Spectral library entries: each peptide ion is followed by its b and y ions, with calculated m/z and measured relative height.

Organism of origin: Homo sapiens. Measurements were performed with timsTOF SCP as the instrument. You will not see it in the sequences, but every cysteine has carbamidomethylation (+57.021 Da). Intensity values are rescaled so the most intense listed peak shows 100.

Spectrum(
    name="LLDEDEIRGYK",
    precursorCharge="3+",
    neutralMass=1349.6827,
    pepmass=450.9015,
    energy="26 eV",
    MZ=[383.216,440.730,471.245,505.251,523.299,562.765,619.307,636.383,765.425,880.452,1009.495,1124.522],
    abundance=[82,62,25,69,67,100,62,42,53,36,38,48],
    ann=["y6++","y7++","b4","y8++","y4","y9++","y10++","y5","y6","y7","y8","y9"]
)

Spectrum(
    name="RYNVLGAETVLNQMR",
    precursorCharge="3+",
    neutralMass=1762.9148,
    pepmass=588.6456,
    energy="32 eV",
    MZ=[306.159,352.198,431.234,434.215,434.218,502.762,533.283,548.261,646.367,661.345,703.389,760.413,774.426,861.461,903.468,990.504,1004.516,1061.541,1118.562],
    abundance=[29,50,43,77,45,67,100,38,70,43,60,45,47,53,42,32,31,4,26],
    ann=["y2","b6++","y7++","b3","y3","b9++","b4","y4","b5","y5","b6","y6","b7","y7","b8","y8","b9","y9","y10"]
)

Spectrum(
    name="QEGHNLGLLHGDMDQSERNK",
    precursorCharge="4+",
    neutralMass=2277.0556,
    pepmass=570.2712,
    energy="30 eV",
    MZ=[317.169,368.672,417.257,546.299,561.746,590.257,633.331,658.786,701.830,715.328,761.390,771.870,800.381,876.417],
    abundance=[100,67,81,73,17,8,71,94,81,85,64,78,48,39],
    ann=["y5++","b7++","y3","y4","y9++","y10++","y5","y11++","b13++","y12++","y6","y13++","y14++","y7"]
)

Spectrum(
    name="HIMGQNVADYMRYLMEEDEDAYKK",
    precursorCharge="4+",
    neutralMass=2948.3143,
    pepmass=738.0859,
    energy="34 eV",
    MZ=[251.150,255.158,275.208,341.160,382.191,390.695,434.706,439.212,499.227,509.308,567.271,624.335,629.269,681.314,708.829,753.378,780.382,790.361,846.903,851.419,868.405,910.913,912.423,997.447,1049.958,1085.477,1126.490,1257.530],
    abundance=[46,88,69,61,30,48,54,40,37,36,37,12,47,100,62,28,35,50,52,38,39,61,57,27,41,42,62,39],
    ann=["b2","y4++","y2","b6++","b3","b7++","y7++","b4","y8++","y4","b5","y5","y10++","b6","b12++","y6","b7","b13++","b14++","b8","y7","y14++","b15++","y8","y16++","y17++","y9","y10"]
)

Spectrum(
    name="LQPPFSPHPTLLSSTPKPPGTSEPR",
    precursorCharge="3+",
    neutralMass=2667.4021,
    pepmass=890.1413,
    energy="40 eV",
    MZ=[272.172,608.330,670.356,743.368,840.421,904.468,1065.569,1102.568,1165.611,1166.616,1214.137,1215.652],
    abundance=[72,8,66,73,53,39,17,61,100,56,71,86],
    ann=["y2","b11++","b6","y7","y8","b8","y10","b10","y22++","y11","y23++","b11"]
)

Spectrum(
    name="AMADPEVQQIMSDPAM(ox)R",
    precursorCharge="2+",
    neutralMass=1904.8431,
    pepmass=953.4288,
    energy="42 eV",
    MZ=[389.149,490.244,605.271,615.244,692.303,714.313,823.344,842.371,936.428,970.430,1064.486,1083.514,1192.545,1214.554,1291.613,1416.613],
    abundance=[71,87,38,24,43,51,80,44,81,65,62,28,100,38,20,46],
    ann=["b4","y4","y5","b6","y6","b7","y7","b8","y8","b9","y9","b10","y10","b11","y11","b13"]
)

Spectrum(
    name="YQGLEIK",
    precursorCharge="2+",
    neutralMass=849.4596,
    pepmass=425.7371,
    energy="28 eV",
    MZ=[292.129,349.151,502.324,559.345,687.404],
    abundance=[100,78,72,43,61],
    ann=["b2","b3","y4","y5","y6"]
)

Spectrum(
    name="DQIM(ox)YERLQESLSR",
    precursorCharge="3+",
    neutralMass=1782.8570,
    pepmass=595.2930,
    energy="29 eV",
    MZ=[244.093,357.177,462.267,494.780,504.212,559.302,591.310,640.833,661.806,714.351,719.368,770.893,832.452],
    abundance=[57,55,43,56,58,48,83,100,85,73,41,62,24],
    ann=["b2","b3","y4","y8++","b4","y9++","y5","y10++","b10++","y11++","y6","y12++","y7"]
)

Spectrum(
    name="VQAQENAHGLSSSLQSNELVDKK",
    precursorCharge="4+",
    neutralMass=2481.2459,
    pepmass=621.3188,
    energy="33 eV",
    MZ=[390.235,556.273,602.387,731.430,845.473,932.505],
    abundance=[78,100,57,98,36,73],
    ann=["y3","b5","y5","y6","y7","y8"]
)

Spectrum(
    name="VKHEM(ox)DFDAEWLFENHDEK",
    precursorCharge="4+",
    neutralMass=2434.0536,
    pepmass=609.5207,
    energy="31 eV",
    MZ=[276.155,321.157,321.646,378.671,452.205,459.701,494.272,509.719,516.243,528.241,545.237,609.283,609.758,641.308,642.284,673.804,702.798,756.334,766.836,771.327,918.395,1031.479,1217.559,1218.510],
    abundance=[51,39,80,89,84,82,32,65,100,54,61,59,71,51,52,46,63,61,63,46,74,69,5,41],
    ann=["y2","b5++","y5++","b6++","b7++","y7++","b4","b8++","y8++","y4","b9++","y9++","b10++","b5","y5","y10++","b11++","b6","y12++","y6","y7","y8","y9","b10"]
)

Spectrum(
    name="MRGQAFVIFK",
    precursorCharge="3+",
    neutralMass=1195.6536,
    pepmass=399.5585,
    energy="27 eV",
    MZ=[288.149,294.181,345.170,346.171,407.265,473.229,506.334,544.266,653.402,691.334,724.439],
    abundance=[5,100,42,29,39,71,37,47,48,93,30],
    ann=["b2","y2","b3","b6++","y3","b4","y4","b5","y5","b6","y6"]
)